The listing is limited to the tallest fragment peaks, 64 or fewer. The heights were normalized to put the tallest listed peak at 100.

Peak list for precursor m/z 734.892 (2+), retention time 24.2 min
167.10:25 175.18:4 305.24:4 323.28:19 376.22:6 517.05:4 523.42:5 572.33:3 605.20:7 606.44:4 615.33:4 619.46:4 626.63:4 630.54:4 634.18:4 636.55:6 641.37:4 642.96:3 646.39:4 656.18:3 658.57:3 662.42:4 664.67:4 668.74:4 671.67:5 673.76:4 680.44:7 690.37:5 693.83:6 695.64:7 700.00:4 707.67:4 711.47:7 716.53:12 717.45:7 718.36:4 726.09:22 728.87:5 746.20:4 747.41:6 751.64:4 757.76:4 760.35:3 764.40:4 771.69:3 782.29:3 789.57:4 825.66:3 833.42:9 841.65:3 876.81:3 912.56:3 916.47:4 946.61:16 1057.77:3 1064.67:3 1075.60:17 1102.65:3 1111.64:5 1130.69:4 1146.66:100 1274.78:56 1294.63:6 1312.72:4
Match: H[Carbamidomethyl]KAEIVETVTER (45%); [Carbamidomethyl]-HKAEIVETVTER (30%); HK[Carbamidomethyl]AEIVETVTER (15%)
Localization is not certain.
Neutral mass: 1467.769 Da
Peaks accounted for (top candidate): a1 at 167.10, y1 at 175.18, b2-H2O at 305.24, b2 at 323.28, b3-H2O at 376.22, b4 at 523.42, y5 at 605.20, b5-NH3 at 619.46, b5 at 636.55, y6-H2O at 716.53, precursor-H2O++ at 726.09, y7 at 833.42, y8 at 946.61, b9 at 1064.67, y9 at 1075.60, y10 at 1146.66, y11 at 1274.78, b11 at 1294.63

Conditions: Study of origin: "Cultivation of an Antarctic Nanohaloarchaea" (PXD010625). Sample details: run type: fraction series; organism: Candidatus Nanohaloarchaeum antarcticus with Halorubrum lacusprofundi (enrichment co-culture); material: cells (whole cell protein extract); extract: SDS-PAGE gel slice, in-gel trypsin digest; fraction: gel slice 52-95 kDa. The peptides result from digestion with trypsin. Source instrument: Orbitrap Fusion Lumos. Fragment m/z values are accurate only to about 0.5.